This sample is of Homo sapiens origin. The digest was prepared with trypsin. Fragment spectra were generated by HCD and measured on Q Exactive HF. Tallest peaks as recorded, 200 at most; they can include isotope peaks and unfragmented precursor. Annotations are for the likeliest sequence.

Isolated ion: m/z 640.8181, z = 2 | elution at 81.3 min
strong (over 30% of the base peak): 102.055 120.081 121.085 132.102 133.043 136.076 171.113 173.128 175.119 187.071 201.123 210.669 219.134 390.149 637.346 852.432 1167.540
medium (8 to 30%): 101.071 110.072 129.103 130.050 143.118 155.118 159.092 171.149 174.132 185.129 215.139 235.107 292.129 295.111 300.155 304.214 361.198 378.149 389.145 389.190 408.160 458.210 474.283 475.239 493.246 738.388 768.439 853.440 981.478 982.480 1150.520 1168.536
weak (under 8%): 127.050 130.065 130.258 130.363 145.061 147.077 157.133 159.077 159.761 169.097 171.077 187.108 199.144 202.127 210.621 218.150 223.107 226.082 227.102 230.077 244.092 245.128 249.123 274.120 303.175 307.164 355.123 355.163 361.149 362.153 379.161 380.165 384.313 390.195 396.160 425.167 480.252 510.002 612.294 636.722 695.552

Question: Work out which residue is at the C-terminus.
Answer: R, arginine.

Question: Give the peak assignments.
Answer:
m/z 175.119: y_1 +R
m/z 361.198: y_2 +W
m/z 474.283: y_3 +L
m/z 637.346: y_4 +Y
m/z 738.388: y_5 +T
m/z 852.432: y_6 +N
m/z 981.478: y_7 +E
m/z 1167.540: y_9 +GE
m/z 171.113: b_2 +LG
m/z 300.155: b_3 +E
m/z 1150.520: y_9-NH3
m/z 143.118: a_2
m/z 361.149: internal NTY-H2O
m/z 379.161: internal NTY
m/z 102.055: imm(E)
m/z 136.076: imm(Y)
m/z 159.092: imm(W)
m/z 853.440: y_6 iso1
m/z 982.480: y_7 iso1
m/z 1168.536: y_9 iso1

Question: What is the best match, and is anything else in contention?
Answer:
* LGEENTYLWR (confident, 99%)